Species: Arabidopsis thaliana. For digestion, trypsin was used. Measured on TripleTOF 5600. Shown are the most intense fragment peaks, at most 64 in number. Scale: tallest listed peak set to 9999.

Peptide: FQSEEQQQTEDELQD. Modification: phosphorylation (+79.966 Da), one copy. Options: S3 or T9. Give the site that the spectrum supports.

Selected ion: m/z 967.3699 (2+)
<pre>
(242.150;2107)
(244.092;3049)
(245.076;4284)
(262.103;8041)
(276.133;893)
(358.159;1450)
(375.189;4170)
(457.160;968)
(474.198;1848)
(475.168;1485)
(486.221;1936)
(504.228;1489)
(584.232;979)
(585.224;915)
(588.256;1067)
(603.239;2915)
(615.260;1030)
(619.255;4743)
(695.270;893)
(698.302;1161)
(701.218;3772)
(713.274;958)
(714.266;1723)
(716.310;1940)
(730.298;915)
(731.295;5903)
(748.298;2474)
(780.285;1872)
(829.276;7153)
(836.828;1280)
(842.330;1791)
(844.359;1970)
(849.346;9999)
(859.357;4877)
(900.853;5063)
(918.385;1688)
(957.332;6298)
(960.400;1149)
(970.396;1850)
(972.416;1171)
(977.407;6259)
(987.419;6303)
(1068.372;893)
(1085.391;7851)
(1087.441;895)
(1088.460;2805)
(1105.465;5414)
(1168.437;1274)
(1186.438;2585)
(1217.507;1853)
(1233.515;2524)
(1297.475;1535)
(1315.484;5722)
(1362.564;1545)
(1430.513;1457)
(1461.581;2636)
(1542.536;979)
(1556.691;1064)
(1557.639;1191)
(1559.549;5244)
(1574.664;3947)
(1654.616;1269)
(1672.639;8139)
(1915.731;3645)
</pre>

Fits S3, not T9: b6 at 829.276, y7 at 849.346 and b8 at 1085.391. The position is S3, as in FQS(+79.97)EEQQQTEDELQD.

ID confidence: 98%
Assigned peaks:
m/z 262.103: y2
m/z 375.189: y3
m/z 504.228: y4
m/z 619.255: y5
m/z 748.298: y6
m/z 849.346: y7
m/z 977.407: y8
m/z 1105.465: y9
m/z 1233.515: y10
m/z 1362.564: y11
m/z 276.133: b2
m/z 701.218: b5
m/z 829.276: b6
m/z 957.332: b7
m/z 1085.391: b8
m/z 1186.438: b9
m/z 1315.484: b10
m/z 1430.513: b11
m/z 1559.549: b12
m/z 1672.639: b13
m/z 244.092: y2-18
m/z 245.076: y2-17
m/z 358.159: y3-17
m/z 486.221: y4-18
m/z 474.198: b4-98
m/z 603.239: b5-98
m/z 731.295: b6-98
m/z 859.357: b7-98
m/z 987.419: b8-98
m/z 1068.372: b8-17
m/z 1088.460: b9-98
m/z 1168.437: b9-18
m/z 1217.507: b10-98
m/z 1297.475: b10-18
m/z 1461.581: b12-98
m/z 1542.536: b12-17
m/z 1574.664: b13-98
m/z 1654.616: b13-18
m/z 918.385: p-98(2+)
m/z 242.150: int(LQ)
m/z 475.168: int(TEDE)